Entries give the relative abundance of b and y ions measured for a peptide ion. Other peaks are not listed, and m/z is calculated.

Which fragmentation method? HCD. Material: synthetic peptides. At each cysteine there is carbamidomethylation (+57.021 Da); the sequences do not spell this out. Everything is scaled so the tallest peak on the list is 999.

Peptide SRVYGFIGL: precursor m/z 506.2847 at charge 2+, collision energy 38
132.102 490 y1+
189.123 529 y2+
244.140 80 b2+
302.207 20 y3+
343.209 30 b3+
506.272 50 b4+
563.294 340 b5+
710.362 999 b6+
823.446 130 b7+
880.468 150 b8+

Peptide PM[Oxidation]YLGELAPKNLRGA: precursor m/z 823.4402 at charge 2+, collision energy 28
245.095 529 b2+
303.178 30 y3+
408.159 400 b3+
416.262 50 y4+
521.243 250 b4+
530.305 90 y5+
578.264 50 b5+
619.864 70 y12++
701.396 180 y13++
707.307 170 b6+
750.406 80 b13++
755.452 999 y7+
774.914 270 y14++
778.916 40 b14++
820.391 120 b7+
826.489 569 y8+
891.428 280 b8+
939.573 420 y9+
1068.616 170 y10+
1125.637 719 y11+
1238.722 280 y12+
1401.785 280 y13+

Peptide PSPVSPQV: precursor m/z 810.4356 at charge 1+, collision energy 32
185.092 180 b2+
246.145 100 y2+
282.145 70 b3+
343.198 999 y3+
381.213 180 b4+
430.230 380 y4+
468.245 260 b5+
565.298 30 b6+
626.351 360 y6+
693.357 40 b7+
713.383 40 y7+

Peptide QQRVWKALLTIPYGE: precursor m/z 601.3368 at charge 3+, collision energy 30
148.060 759 y1+
205.082 999 y2+
257.124 40 b2+
368.145 210 y3+
449.256 60 b7++
465.198 979 y4+
505.798 90 b8++
512.294 140 b4+
562.340 140 b9++
612.864 350 b10++
669.406 370 b11++
698.373 310 b5+
799.464 50 b13++
826.468 110 b6+
897.505 90 b7+

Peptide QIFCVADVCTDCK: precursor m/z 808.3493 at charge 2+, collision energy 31
147.113 60 y1+
242.150 380 b2+
307.143 539 y2+
389.218 230 b3+
422.170 150 y3+
523.218 270 y4+
683.249 519 y5+
782.317 440 y6+
897.344 410 y7+
968.381 999 y8+
1067.450 440 y9+
1227.480 230 y10+
1374.549 430 y11+

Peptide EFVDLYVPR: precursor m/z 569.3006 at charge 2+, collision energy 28
175.119 40 y1+
272.172 450 y2+
277.118 390 b2+
324.197 20 y5++
371.240 370 y3+
376.187 40 b3+
431.245 20 y7++
491.214 50 b4+
534.303 869 y4+
604.298 30 b5+
647.388 400 y5+
762.414 999 y6+
767.361 20 b6+
861.483 529 y7+
1008.551 10 y8+

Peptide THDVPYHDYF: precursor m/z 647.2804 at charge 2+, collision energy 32
166.086 80 y1+
239.114 999 b2+
329.150 80 y2+
354.141 659 b3+
425.696 150 b7++
453.209 390 b4+
483.209 909 b8++
550.262 60 b5+
564.741 70 b9++
581.235 350 y4+
596.757 120 y9++
713.325 250 b6+
744.299 50 y5+
841.352 450 y6+
850.384 20 b7+
940.420 150 y7+
965.411 50 b8+
1055.447 170 y8+